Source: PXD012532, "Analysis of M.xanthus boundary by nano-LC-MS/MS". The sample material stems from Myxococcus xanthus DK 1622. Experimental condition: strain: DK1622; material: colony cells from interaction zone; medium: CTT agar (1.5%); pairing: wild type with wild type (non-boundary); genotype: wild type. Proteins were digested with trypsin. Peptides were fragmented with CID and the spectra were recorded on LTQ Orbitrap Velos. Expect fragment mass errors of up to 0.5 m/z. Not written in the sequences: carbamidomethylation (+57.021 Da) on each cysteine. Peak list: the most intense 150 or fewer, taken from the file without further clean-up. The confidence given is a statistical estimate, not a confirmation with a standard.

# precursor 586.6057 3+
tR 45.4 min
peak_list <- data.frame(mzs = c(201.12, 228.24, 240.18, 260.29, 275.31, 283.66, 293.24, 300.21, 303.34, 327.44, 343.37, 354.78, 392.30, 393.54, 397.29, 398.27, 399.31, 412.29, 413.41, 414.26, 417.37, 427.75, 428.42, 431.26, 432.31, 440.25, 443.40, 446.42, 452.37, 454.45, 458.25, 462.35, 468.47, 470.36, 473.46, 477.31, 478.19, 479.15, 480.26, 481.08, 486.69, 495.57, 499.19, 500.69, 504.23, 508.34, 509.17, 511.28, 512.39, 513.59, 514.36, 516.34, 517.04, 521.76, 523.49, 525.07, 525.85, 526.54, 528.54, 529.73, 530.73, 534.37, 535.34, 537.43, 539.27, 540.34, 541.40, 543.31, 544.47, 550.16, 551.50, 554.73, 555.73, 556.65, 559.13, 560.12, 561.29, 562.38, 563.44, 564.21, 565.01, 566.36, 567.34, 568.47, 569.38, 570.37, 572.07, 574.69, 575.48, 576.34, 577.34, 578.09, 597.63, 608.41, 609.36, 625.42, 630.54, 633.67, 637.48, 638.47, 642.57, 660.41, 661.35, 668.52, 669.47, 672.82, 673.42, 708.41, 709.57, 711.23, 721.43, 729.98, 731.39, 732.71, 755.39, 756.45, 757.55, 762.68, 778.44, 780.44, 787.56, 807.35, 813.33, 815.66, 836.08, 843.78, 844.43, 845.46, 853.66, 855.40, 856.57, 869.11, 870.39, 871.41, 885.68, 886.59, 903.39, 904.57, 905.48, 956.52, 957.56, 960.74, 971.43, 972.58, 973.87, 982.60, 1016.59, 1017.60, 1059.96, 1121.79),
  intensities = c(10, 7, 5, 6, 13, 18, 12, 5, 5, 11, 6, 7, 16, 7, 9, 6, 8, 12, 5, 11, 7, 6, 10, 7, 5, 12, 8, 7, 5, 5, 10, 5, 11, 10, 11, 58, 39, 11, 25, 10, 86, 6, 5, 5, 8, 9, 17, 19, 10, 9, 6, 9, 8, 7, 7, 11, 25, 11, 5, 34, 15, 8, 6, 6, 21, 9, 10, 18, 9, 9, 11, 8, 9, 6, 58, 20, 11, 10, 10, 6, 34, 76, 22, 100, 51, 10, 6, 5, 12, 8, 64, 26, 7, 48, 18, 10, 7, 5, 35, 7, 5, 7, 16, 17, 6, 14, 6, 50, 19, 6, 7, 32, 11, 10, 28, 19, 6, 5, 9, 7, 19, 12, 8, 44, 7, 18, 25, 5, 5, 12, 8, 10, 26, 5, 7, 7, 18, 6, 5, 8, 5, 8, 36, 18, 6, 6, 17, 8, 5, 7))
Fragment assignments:
y5	566.36
y6	637.48
y7	708.41
y8	855.40
y8²⁺	428.42
y9	956.52
y10²⁺	559.13
y11²⁺	608.41
y12²⁺	672.82
y13²⁺	729.98
y15²⁺	815.66
b4	300.21
b5	414.26
b6	543.31
b9	903.39
b10²⁺	525.85
b6 13C	544.47
y5 13C	567.34
y6 13C	638.47
y8 13C	856.57
b9 13C	904.57
y9 13C	957.56
Best candidate: AGGNNEVCTFAAPQHGK [very high, 99%]
Mods: only the fixed ones | Theoretical neutral mass: 1756.7951 Da | Mass error: +0.1 ppm | Share of listed intensity explained: 24% | Cleavages seen: 10 of 16 | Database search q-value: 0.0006 | Protein: Matrix-associated zinc metalloprotease FibA (fibA, Q1CZD2) | Position in protein: 591-607 | Precursor neutral mass: 1756.795 Da | Specificity: one end was not made by the enzyme | Residues the ladder does not order: A1-G2, G3-N4, P13-K17